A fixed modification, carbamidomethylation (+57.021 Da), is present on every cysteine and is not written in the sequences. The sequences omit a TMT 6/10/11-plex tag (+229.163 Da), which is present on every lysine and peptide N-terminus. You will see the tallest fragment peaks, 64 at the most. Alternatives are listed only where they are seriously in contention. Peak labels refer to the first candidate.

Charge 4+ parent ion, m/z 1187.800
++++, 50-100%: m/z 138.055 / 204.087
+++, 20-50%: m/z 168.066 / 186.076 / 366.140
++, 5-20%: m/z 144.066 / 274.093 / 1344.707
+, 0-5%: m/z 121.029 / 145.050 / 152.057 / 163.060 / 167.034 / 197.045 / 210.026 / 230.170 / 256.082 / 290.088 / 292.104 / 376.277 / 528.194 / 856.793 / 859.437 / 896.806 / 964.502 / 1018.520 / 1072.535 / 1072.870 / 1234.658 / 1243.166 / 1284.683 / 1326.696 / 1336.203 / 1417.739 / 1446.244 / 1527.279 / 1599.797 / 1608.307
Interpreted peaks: -
Candidates, best first: no confident match

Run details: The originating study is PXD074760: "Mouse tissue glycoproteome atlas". The sample was taken from Mus musculus. This study builds a tissue-resolved N-glycoproteome and proteome atlas of adult male and female C57BL/6N mice across 19 tissues to find sex-linked glycosylation differences. For each tissue, digests from five male and five female mice plus a pooled reference were TMT11plex-labelled, then analysed as HILIC-enriched glycopeptide and unenriched peptide fractions. The sample: strain: C57BL/6N; material: small intestine; extract: glycopeptide enriched (ZIC-HILIC); sex: 5 male and 5 female mice plus pooled reference in one TMT set. Peptides were generated by digestion with trypsin. For these measurements the instrument was Orbitrap Exploris 240 and fragmentation was done by HCD.